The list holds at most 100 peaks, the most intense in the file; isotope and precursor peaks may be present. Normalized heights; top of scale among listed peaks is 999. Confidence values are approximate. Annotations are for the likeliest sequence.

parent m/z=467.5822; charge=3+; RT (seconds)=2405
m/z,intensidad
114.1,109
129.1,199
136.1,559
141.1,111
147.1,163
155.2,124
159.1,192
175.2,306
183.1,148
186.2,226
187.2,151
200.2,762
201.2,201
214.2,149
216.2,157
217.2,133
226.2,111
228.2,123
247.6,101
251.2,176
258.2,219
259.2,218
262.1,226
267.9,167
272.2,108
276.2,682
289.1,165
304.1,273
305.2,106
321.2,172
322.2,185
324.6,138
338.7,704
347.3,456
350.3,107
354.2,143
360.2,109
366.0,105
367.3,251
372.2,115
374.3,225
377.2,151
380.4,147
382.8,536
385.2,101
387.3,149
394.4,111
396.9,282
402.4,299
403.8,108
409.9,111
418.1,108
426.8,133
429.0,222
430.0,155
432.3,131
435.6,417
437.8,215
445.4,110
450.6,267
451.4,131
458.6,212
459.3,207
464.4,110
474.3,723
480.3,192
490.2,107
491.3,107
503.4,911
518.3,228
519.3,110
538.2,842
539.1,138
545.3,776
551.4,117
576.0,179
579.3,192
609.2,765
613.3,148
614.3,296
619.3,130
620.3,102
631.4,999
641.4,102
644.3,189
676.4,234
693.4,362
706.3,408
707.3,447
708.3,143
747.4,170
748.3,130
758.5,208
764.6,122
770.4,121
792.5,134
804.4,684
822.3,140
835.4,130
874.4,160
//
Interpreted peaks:
m/z 538.2: y4
m/z 609.2: y5
m/z 347.3: b6++
m/z 693.4: b6
m/z 175.2: y1
m/z 396.9: b7++
m/z 304.1: y2-H2O
m/z 367.3: b3
m/z 579.3: b5
m/z 480.3: b4
m/z 322.2: y2
m/z 822.3: y7
m/z 539.1: y4 isotope
m/z 792.5: b7
m/z 432.3: b8++
Putative peptide: KTHLVNVASEM(ox)R, 99%
Mods: oxidation on M11
Elemental formula: C58H101N19O19S
Theoretical neutral mass: 1399.7242 Da
Intensity explained: 19%

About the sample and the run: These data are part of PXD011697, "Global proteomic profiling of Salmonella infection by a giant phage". Species: Salmonella phage SPN3US. Experimental condition: material: cells; medium: M9CA medium with glucose. Proteins were proteolysed with trypsin. Acquisition was done on Orbitrap Fusion Lumos. Fragment tolerance: 0.5 m/z.